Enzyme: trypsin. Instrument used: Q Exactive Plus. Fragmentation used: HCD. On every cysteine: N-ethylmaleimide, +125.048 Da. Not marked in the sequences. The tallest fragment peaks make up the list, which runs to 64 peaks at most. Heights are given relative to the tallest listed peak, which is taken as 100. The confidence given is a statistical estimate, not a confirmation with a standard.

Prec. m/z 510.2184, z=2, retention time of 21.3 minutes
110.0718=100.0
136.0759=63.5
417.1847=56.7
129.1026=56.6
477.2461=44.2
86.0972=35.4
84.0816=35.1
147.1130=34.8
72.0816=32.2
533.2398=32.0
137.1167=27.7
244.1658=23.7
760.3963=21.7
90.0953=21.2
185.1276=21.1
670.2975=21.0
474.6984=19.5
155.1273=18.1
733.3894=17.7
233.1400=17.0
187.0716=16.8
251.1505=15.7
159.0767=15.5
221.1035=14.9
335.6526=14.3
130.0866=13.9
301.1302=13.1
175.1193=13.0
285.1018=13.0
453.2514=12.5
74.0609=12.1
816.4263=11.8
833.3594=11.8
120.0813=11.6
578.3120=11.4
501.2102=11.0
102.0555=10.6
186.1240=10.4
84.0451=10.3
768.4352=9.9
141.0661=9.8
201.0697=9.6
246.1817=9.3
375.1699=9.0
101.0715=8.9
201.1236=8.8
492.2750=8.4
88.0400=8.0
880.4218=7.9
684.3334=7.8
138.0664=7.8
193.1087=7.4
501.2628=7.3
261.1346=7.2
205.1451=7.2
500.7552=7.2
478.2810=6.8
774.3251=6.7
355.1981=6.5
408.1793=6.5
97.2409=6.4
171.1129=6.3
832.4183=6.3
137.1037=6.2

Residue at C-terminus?
Lysine, i.e. K.

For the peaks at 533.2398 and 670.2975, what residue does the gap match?
The gap equals 137.0577 and corresponds to histidine (H), which has a residue mass of 137.0589.

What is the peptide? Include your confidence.
ADYHSACK (99%)

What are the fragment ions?
y1+ at 147.1130, y2+ at 375.1699, y4+ at 533.2398, y5+ at 670.2975, y5++ at 335.6526, y6+ at 833.3594, y6++ at 417.1847, y7++ at 474.6984, b2+ at 187.0716, y1-H2O+ at 129.1026, y1-NH3+ at 130.0866, y6-H2O++ at 408.1793, a2+ at 159.0767, prec-H2O++ at 501.2102, imm. K-NH3 at 84.0816, imm. D at 88.0400, imm. H at 110.0718, imm. Y at 136.0759

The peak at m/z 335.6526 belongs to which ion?
Ion: y5++. m/z: 335.6526. Corresponds to the last 5 residues (HSACK), charge 2+.

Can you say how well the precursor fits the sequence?
A theoretical m/z of 510.2162 puts the error at +4.3 ppm.

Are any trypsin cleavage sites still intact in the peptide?
No site was missed.